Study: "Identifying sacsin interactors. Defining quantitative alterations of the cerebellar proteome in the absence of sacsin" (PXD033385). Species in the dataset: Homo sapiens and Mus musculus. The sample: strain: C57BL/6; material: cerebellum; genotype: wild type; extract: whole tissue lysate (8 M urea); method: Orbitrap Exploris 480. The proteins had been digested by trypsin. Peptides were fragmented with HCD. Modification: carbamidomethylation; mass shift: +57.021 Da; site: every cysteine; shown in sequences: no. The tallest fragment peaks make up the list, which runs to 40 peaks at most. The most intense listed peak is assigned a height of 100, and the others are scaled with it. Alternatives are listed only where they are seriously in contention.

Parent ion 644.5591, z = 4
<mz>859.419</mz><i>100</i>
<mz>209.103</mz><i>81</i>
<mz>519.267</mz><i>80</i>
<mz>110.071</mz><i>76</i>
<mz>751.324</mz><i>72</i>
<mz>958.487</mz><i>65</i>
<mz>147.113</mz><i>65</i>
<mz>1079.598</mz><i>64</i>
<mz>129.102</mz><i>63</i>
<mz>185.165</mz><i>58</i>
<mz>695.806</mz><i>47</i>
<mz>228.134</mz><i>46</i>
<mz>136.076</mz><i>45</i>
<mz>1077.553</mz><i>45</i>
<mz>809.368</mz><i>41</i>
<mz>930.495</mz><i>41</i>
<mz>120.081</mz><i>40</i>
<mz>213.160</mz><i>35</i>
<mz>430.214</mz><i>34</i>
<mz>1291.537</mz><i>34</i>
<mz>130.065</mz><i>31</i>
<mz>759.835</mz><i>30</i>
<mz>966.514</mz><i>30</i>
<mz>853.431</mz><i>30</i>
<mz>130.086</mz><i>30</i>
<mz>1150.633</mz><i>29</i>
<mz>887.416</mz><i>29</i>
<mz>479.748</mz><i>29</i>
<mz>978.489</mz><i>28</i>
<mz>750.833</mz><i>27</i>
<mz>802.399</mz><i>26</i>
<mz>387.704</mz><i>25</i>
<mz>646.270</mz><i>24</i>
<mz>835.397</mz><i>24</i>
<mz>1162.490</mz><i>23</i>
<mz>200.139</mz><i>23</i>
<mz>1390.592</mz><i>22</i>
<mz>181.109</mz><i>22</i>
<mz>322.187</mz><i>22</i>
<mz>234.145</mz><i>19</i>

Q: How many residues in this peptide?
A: The peptide is 21 residues long.

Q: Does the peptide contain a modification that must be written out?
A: No modification to report.

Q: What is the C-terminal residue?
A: K, lysine.

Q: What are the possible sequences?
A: ARQYPWGVVQVENENHCDFVK (confidence 0.99)

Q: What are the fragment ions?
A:
110.071 → immonium H
120.081 → immonium F
129.102 → y1-H2O
130.086 → y1-NH3
136.076 → immonium Y
147.113 → y1
200.139 → VQ-CO internal
228.134 → VQ internal
430.214 → b7(2+)
479.748 → b8(2+)
519.267 → b4
646.270 → y10(2+)
695.806 → y11(2+)
750.833 → y12-H2O(2+)
751.324 → y12-NH3(2+)
759.835 → y12(2+)
802.399 → b6
809.368 → y13(2+)
835.397 → y20(3+)
859.419 → b7
887.416 → y15(2+)
930.495 → a8
958.487 → b8
1162.490 → y9
1291.537 → y10
1390.592 → y11

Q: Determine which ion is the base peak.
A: You are looking at b7 at m/z 859.419, which corresponds to the first 7 residues (ARQYPWG), charge 1+.

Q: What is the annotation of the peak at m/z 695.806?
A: The ion y11(2+) gives the peak at m/z 695.806; it corresponds to the last 11 residues (VENENHCDFVK), charge 2+.

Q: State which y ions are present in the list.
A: y1, y9, y10, y11, y12, y13, y15 and y20.

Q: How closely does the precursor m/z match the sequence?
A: m/z calculated: 644.5591. Resulting error: 0.0 ppm.